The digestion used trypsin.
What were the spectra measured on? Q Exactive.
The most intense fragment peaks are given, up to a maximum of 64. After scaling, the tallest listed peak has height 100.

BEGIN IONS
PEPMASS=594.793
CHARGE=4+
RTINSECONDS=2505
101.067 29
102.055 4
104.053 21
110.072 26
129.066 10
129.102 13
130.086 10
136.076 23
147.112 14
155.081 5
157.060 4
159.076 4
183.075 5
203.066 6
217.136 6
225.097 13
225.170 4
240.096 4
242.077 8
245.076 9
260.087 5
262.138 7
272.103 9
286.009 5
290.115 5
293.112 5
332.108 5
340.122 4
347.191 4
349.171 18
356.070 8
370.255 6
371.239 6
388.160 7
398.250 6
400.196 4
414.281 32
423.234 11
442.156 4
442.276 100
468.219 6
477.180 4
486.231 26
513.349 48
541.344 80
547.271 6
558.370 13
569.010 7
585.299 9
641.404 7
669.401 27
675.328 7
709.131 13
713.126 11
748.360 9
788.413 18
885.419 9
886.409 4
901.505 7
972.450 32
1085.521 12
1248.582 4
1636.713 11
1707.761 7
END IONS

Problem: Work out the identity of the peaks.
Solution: 102.055 = imm(E), 110.072 = imm(H), 129.066 = internal AG, 129.102 = y1-H2O, 130.086 = y1-NH3, 136.076 = imm(Y), 147.112 = y1, 203.066 = internal SD, 225.097 = internal SH, 242.077 = internal GSD-H2O, 245.076 = internal DE, 260.087 = internal GSD, 262.138 = y2, 293.112 = internal EY, 332.108 = internal SDE, 340.122 = internal HSD, 349.171 = y3, 371.239 = b3, 388.160 = internal SHY, 400.196 = internal HYV, 414.281 = a4, 442.276 = b4, 468.219 = y4-H2O, 486.231 = y4, 513.349 = a5, 541.344 = b5, 585.299 = y5, 641.404 = a6, 669.401 = b6, 748.360 = y6, 885.419 = y7, 972.450 = y8, 1085.521 = y9, 1248.582 = y10, 1636.713 = y14, 1707.761 = y15

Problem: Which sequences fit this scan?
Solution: RLTAVQAGSDEYISHYVHSDK
How sure: high, 99%

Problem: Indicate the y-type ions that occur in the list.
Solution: y1, y2, y3, y4, y5, y6, y7, y8, y9, y10, y14 and y15.

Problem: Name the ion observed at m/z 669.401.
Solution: For m/z 669.401, the assignment is b6: the first 6 residues (RLTAVQ), charge 1+.

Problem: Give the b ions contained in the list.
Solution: b3, b4, b5 and b6.

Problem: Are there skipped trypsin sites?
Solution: 1 left uncut: after R1.